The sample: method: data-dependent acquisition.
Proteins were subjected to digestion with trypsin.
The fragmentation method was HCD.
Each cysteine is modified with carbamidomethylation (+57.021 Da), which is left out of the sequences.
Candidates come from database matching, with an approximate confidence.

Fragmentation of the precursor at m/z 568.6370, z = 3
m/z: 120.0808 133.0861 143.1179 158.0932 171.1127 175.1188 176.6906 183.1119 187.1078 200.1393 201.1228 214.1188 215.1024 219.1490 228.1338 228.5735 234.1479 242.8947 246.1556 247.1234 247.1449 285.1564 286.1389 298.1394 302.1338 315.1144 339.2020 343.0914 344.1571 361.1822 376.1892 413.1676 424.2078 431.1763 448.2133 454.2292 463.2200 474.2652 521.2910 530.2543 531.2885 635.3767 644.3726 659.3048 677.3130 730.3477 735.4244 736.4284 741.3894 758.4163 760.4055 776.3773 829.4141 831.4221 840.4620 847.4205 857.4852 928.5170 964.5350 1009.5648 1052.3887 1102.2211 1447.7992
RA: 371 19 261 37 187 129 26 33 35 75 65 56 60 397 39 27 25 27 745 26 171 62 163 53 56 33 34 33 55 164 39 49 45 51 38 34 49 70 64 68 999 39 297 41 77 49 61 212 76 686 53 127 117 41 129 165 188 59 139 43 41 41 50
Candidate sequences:
1) FVESVDVAVNLGIDAR (prob. 0.99)
Theoretical neutral mass: 1702.8890 Da; Precursor error: +0.1 ppm; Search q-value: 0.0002; Neutral mass: 1702.889 Da; Stretches of unproven order: F1-V2, V5-D6
Assigned peaks: y1 = 175.1188 | y2 = 246.1556 | y3 = 361.1822 | y4 = 474.2652 | y5 = 531.2885 | y6 = 644.3726 | y7 = 758.4163 | y8 = 857.4852 | y9 = 928.5170 | b2 = 247.1449 | b3 = 376.1892 | b4 = 463.2200 | b6 = 677.3130 | b7 = 776.3773 | b8 = 847.4205 | y1-NH3 = 158.0932 | y3-NH3 = 344.1571 | y7-NH3 = 741.3894 | y8-NH3 = 840.4620 | b6-H2O = 659.3048 | b8-H2O = 829.4141 | a2 = 219.1490 | internal VA-CO = 143.1179 | internal VA = 171.1127 | internal SV = 187.1078 | internal NL-CO = 200.1393 | internal VN = 214.1188 | internal VD = 215.1024 | internal NL = 228.1338 | internal AVN = 285.1564 | internal DVA = 286.1389 | internal SVD = 302.1338 | internal ESVD = 431.1763 | Imm-F = 120.0808